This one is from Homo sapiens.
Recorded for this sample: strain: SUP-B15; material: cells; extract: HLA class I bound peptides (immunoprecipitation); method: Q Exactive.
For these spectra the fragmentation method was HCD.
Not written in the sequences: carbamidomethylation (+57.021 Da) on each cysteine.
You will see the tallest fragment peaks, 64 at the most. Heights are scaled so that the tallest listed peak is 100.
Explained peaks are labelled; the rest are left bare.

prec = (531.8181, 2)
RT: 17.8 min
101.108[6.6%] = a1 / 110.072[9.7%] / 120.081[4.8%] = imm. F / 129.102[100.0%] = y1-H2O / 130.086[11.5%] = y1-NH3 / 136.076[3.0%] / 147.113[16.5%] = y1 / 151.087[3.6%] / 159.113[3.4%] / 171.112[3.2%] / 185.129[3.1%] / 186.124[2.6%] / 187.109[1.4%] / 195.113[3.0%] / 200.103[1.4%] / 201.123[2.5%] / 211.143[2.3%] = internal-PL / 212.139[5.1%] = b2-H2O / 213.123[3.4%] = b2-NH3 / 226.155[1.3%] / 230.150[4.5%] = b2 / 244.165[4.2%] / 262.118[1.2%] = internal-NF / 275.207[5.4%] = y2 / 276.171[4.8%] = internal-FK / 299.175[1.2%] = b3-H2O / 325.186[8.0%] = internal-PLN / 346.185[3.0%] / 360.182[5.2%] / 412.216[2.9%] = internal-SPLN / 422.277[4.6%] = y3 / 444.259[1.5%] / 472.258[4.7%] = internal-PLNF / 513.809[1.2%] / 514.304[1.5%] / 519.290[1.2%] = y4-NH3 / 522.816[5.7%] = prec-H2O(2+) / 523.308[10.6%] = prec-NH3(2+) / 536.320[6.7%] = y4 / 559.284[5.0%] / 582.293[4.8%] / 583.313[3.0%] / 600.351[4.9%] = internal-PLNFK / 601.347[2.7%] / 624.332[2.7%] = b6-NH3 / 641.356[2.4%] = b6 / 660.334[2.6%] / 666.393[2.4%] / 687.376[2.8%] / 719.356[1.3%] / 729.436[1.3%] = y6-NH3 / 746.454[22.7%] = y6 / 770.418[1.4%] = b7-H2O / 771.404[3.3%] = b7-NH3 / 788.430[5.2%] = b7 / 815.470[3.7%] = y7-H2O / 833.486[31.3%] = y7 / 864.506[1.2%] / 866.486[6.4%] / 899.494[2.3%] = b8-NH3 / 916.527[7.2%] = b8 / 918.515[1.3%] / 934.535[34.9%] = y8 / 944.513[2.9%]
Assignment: KTSPLNFKK (prob. 0.99)
PTMs: none | Formula: C49H83N13O13 | Calculated monoisotopic mass: 1061.6233 Da | Species: Homo sapiens